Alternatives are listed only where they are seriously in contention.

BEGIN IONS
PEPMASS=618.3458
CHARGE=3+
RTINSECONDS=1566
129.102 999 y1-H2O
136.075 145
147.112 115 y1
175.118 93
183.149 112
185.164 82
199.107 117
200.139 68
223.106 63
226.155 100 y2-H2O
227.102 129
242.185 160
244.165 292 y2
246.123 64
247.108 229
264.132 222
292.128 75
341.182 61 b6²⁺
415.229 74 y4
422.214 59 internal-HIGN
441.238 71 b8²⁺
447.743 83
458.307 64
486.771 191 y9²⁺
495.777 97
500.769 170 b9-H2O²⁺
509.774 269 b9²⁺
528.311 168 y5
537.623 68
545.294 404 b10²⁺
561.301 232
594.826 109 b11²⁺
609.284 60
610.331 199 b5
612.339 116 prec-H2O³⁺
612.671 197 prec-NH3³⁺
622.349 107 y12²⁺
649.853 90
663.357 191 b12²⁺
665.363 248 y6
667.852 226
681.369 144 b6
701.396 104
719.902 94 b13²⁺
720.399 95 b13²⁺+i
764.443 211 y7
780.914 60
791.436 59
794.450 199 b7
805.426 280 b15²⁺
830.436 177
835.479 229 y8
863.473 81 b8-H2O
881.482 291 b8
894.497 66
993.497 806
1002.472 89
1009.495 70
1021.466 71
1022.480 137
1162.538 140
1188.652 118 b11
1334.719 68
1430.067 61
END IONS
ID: LRQPDALSHAVHIGNPK (prob. 0.99)
Mods: none | Elemental formula: C81H133N27O23 | Precursor mass error: +4.7 ppm | Intensity explained: 57% | Species: Caenorhabditis elegans | Neutral mass: 1852.016 Da

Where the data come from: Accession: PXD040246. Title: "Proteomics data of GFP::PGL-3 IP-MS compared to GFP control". Organism: Caenorhabditis elegans. Conditions of this sample: material: embryos; treatment: heat stress (26 °C); extract: GFP-Trap immunoprecipitation. The proteins were cleaved with trypsin. Instrument = Orbitrap Exploris 480; fragmentation = HCD.